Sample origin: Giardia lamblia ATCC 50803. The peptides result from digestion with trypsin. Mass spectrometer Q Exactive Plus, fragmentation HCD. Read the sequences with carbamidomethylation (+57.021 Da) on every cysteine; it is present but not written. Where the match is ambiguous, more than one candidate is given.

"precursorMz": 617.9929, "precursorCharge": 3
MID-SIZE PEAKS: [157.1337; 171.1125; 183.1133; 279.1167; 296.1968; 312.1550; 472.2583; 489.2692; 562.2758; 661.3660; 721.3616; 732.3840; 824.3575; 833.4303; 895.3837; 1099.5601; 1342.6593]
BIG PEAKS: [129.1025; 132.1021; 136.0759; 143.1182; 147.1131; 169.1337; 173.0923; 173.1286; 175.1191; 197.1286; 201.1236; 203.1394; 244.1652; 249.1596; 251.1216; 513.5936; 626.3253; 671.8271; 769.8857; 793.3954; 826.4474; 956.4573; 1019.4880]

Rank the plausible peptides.
LSLPVDQCLTVHDQVK [confident, 99%]

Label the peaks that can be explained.
y13++	769.8857
b2+	201.1236
a2+	173.1286
y13+++	513.5936
y1-H2O+	129.1025
y5+	626.3253
y11++	671.8271
y7+	826.4474
y1+	147.1131
int(PVD)	312.1550
b3-H2O+	296.1968
y12++	721.3616
y4+	489.2692
b2-H2O+	183.1133
y9+	1099.5601
y11+	1342.6593